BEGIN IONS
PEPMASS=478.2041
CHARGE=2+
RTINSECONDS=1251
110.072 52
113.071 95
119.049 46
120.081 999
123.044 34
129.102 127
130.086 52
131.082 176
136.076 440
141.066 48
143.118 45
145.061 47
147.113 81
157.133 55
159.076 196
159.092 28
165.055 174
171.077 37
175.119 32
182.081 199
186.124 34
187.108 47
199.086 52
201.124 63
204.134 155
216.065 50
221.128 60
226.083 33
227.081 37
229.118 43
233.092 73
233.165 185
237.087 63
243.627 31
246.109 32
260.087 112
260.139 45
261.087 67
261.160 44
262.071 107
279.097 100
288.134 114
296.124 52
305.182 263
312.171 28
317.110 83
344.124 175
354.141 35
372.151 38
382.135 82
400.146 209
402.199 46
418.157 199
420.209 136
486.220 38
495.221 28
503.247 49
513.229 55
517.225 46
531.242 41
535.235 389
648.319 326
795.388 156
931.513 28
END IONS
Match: TGSGDIENY (confidence 0.99)
Elemental formula: C39H58N10O18
Intensity explained: 28%
Backbone bonds with an ion: 6 of 8
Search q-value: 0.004
Annotation: 131.082 a2 | 136.076 imm(Y) | 141.066 b2-H2O | 159.076 b2 | 182.081 y1 | 246.109 b3 | 260.087 int SGD | 279.097 y2-NH3 | 296.124 y2 | 317.110 int GSGD | 400.146 b5-H2O | 418.157 b5 | 503.247 a6 | 513.229 b6-H2O | 531.242 b6

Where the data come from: Species: Homo sapiens. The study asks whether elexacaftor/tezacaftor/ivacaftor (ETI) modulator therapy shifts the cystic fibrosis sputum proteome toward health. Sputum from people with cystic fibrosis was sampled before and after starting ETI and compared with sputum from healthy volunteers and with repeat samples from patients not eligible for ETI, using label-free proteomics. Sample conditions: material: sputum. Digest: trypsin. The measurements were made on Q Exactive HF.